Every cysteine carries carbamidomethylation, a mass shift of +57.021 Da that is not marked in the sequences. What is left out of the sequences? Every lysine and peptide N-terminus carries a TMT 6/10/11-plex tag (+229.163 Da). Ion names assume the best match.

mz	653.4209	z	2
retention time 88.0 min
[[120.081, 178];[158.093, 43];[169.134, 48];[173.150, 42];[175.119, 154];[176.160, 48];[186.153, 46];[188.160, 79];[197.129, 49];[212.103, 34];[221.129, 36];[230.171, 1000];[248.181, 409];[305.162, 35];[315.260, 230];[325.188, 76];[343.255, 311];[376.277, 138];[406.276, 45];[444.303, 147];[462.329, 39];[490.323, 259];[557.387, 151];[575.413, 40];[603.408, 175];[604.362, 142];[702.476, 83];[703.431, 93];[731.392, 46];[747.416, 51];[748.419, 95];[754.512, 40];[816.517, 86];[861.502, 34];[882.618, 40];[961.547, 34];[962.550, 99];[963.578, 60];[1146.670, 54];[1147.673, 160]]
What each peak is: y1 (376.28) | y3 (604.36) | y4 (703.43) | y6 (963.58) | b1 (343.26) | b2 (490.32) | b3 (603.41) | b4 (702.48) | b5 (816.52) | a1 (315.26) | a2 (462.33) | a3 (575.41) | imm(F) (120.08) | tag ion (230.17)
Peptide: LFLVNNK - 99%
Molecular formula: C56[13C]8H106N12[15N]2O14 | Theoretical neutral mass: 1304.8222 Da | Cleavages seen: 6 of 6 | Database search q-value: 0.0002 | Protein match: Protein phosphatase 1 regulatory subunit 7 (Ppp1r7, Q3UM45) | Residues: 170-176 | Protein's organism: Mus musculus | Neutral mass: 1304.827 Da | Residues whose order the peaks leave open: none

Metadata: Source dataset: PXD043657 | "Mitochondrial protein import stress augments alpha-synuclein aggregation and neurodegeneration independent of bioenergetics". Taxonomy: Mus musculus. Experimental condition: material: spinal cord, Triton X-100 insoluble fraction; extract: 0.5% Triton X-100 insoluble fraction. Digest: trypsin. What were the spectra measured on? Orbitrap Fusion Lumos.